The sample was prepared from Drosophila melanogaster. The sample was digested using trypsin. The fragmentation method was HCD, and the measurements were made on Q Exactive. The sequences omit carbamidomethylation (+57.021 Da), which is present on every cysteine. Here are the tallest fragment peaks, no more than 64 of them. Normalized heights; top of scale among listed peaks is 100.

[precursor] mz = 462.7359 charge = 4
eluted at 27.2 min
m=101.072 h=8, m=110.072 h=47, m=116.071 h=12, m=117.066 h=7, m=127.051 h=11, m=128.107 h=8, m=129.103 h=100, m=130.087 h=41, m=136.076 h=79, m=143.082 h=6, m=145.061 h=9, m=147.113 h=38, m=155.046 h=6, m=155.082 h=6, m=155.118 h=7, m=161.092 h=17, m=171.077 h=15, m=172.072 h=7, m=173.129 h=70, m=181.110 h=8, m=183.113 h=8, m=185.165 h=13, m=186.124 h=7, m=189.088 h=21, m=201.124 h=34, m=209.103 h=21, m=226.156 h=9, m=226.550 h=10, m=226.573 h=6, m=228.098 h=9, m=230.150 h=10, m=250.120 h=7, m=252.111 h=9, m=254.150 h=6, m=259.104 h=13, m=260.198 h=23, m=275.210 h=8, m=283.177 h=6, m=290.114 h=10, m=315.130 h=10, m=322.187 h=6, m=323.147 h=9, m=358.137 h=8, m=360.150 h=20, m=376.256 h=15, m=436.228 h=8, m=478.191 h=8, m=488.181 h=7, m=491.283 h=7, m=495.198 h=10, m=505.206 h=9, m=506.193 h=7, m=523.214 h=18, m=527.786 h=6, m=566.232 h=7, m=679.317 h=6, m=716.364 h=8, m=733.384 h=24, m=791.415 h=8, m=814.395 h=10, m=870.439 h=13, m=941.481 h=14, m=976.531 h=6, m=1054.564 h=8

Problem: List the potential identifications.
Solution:
- TSGNYATVIAHNQDTKK (high)

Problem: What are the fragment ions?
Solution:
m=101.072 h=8 [immonium Q], m=110.072 h=47 [immonium H], m=116.071 h=12 [none], m=117.066 h=7 [int. SG-CO], m=127.051 h=11 [int. SG-H2O], m=128.107 h=8 [none], m=129.103 h=100 [y1-H2O], m=130.087 h=41 [y1-NH3], m=136.076 h=79 [immonium Y], m=143.082 h=6 [none], m=145.061 h=9 [int. SG], m=147.113 h=38 [y1], m=155.046 h=6 [none], m=155.082 h=6 [none], m=155.118 h=7 [none], m=161.092 h=17 [a2], m=171.077 h=15 [b2-H2O], m=172.072 h=7 [int. GN], m=173.129 h=70 [int. TV-CO], m=181.110 h=8 [int. AH-CO], m=183.113 h=8 [int. TV-H2O], m=185.165 h=13 [none], m=186.124 h=7 [none], m=189.088 h=21 [b2], m=201.124 h=34 [int. TV], m=209.103 h=21 [int. AH], m=226.156 h=9 [none], m=226.550 h=10 [none], m=226.573 h=6 [none], m=228.098 h=9 [b3-H2O], m=230.150 h=10 [int. TK], m=250.120 h=7 [none], m=252.111 h=9 [int. HN], m=254.150 h=6 [none], m=259.104 h=13 [int. SGN], m=260.198 h=23 [none], m=275.210 h=8 [y2], m=283.177 h=6 [none], m=290.114 h=10 [none], m=315.130 h=10 [none], m=322.187 h=6 [int. IAH], m=323.147 h=9 [int. AHN], m=358.137 h=8 [int. NQD], m=360.150 h=20 [b4], m=376.256 h=15 [y3], m=436.228 h=8 [int. IAHN], m=478.191 h=8 [none], m=488.181 h=7 [none], m=491.283 h=7 [y4], m=495.198 h=10 [int. HNQD], m=505.206 h=9 [b5-H2O], m=506.193 h=7 [b5-NH3], m=523.214 h=18 [b5], m=527.786 h=6 [y9^2], m=566.232 h=7 [none], m=679.317 h=6 [none], m=716.364 h=8 [y6-NH3], m=733.384 h=24 [y6], m=791.415 h=8 [none], m=814.395 h=10 [none], m=870.439 h=13 [y7], m=941.481 h=14 [y8], m=976.531 h=6 [none], m=1054.564 h=8 [y9]

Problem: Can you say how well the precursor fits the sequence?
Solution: Theory gives m/z 462.7366; the error is then -1.5 ppm.

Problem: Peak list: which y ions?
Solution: y1, y2, y3, y4, y6, y7, y8 and y9.

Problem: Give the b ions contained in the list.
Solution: b2, b4 and b5.